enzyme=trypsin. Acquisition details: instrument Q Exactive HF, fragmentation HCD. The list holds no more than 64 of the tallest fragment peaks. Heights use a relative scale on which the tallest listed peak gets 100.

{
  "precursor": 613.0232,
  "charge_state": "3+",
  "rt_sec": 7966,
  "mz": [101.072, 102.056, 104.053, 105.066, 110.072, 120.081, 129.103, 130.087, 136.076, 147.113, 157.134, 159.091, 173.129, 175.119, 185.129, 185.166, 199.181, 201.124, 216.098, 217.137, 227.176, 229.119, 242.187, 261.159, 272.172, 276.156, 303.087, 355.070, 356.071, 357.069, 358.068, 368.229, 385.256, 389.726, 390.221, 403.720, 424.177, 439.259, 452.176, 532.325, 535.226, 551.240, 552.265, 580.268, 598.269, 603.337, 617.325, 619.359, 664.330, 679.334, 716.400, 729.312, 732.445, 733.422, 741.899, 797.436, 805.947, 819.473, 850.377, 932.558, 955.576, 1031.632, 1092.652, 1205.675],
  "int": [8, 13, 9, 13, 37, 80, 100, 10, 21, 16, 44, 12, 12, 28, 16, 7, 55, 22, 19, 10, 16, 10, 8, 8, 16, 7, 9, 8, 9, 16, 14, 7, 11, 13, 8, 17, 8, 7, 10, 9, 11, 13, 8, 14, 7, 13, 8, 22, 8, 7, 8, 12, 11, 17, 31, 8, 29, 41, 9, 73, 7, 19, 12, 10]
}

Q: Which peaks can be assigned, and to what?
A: imm. H = 110.072, imm. F = 120.081, int. LS-CO = 173.129, y1 = 175.119, a2 = 199.181, int. LS = 201.124, b2 = 227.176, int. IK = 242.187, y3-NH3 = 368.229, y3 = 385.256, b7^2 = 403.720, y4 = 532.325, int. PCNHV = 551.240, y5 = 619.359, y6 = 732.445, y13^2 = 741.899, y14-NH3^2 = 797.436, y14^2 = 805.947, y7 = 819.473, y8 = 932.558, y9 = 1031.632

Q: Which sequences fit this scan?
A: IIKPCNHVLSLSFPIR
Match confidence: very high, 99%